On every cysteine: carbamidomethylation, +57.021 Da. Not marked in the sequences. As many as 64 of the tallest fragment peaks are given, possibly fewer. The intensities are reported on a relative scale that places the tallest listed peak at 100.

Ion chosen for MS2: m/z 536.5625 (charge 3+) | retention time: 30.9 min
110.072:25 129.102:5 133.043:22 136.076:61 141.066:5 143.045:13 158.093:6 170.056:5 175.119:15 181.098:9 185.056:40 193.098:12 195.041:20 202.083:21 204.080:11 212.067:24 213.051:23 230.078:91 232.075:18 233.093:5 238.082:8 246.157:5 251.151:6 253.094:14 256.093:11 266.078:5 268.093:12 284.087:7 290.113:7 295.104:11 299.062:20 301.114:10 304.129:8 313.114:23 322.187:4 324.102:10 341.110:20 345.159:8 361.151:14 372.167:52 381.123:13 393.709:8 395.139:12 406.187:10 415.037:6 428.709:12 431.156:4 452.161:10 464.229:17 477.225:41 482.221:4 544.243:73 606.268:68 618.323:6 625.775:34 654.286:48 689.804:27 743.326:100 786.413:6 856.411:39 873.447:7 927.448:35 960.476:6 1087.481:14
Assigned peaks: 175.119 y1 +R; 246.157 y2 +A; 406.187 y3 +C; 477.225 y4 +A; 606.268 y5 +E; 743.326 y6 +H; 372.167 y6++; 856.411 y7 +L; 428.709 y7++; 927.448 y8 +A; 464.229 y8++; 1087.481 y9 +C; 544.243 y9++; 625.775 y10++ +Y; 654.286 y11++ +G; 689.804 y12++ +A; 230.078 b2 +DN; 301.114 b3 +A; 158.093 y1-NH3; 212.067 b2-H2O; 213.051 b2-NH3; 284.087 b3-NH3; 341.110 b4-NH3; 202.083 a2; 204.080 int(CA-CO); 232.075 int(CA); 251.151 int(LH); 322.187 int(ALH); 324.102 int(YC); 345.159 int(CAL); 381.123 int(GYC); 395.139 int(YCA); 452.161 int(AGYC); 482.221 int(CALH); 110.072 immonium H; 133.043 immonium C(cam); 136.076 immonium Y
Possible peptides:
#1 DNAGYCALHEACAR, probability 99%
PTMs: only the fixed ones
Molecular formula: C64H98N22O23S2
Cleavages seen: 12 of 13
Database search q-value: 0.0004
Source protein: BCL-6 corepressor (BCOR, Q6W2J9)
Position in protein: 1494-1507
Protein's organism: Homo sapiens
Neutral mass: 1606.666 Da
Residues the ladder does not order: D1-N2

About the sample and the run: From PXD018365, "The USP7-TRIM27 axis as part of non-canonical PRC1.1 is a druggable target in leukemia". Sampled organism(s): Homo sapiens. Experimental condition: strain: K562; genotype: expressing GFP-RING1B; treatment: vehicle (DMSO); extract: GFP-Trap pull-down. The proteins had been digested by trypsin. Setup: Q Exactive, HCD.